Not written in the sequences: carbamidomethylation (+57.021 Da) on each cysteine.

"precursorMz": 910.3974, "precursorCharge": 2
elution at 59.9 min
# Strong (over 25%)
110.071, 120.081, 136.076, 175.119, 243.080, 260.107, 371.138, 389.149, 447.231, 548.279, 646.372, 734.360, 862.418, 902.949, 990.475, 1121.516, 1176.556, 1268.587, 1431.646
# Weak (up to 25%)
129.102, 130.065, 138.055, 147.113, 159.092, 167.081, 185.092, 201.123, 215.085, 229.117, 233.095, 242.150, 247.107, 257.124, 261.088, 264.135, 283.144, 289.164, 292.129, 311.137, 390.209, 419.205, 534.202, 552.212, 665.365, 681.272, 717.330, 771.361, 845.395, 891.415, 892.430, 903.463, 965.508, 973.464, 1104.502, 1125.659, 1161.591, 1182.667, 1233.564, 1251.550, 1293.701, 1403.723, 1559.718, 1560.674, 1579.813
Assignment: EMQYFMQQWTGTNR
P(correct): 99%
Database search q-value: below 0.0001
Source protein: Microtubule associated protein 1B (MAP1B, A0A5F9DI35)
Position in protein: 315-328
Ion assignments: {"120.081": "imm F", "136.076": "imm Y", "159.092": "imm W", "175.119": "y1", "233.095": "a2", "243.080": "b2-18", "257.124": "internal-QQ", "260.107": "internal-MQ", "261.088": "b2", "264.135": "internal-QY-28", "283.144": "internal-YF-28", "289.164": "y2", "292.129": "internal-QY", "311.137": "internal-YF", "371.138": "b3-18", "389.149": "b3", "390.209": "y3", "447.231": "y4", "534.202": "b4-18", "548.279": "y5", "552.212": "b4", "681.272": "b5-18", "717.330": "y6-17", "734.360": "y6", "845.395": "y7-17", "862.418": "y7", "990.475": "y8", "1121.516": "y9", "1251.550": "y10-17", "1268.587": "y10", "1431.646": "y11", "1559.718": "y12"}

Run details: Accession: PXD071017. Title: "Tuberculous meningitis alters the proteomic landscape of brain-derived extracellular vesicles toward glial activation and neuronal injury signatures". Sample origin: Oryctolagus cuniculus. Recorded for this sample: material: brain-derived extracellular vesicles. Digestion of the proteins employed trypsin. Tandem mass spectra were obtained on Orbitrap Exploris 240.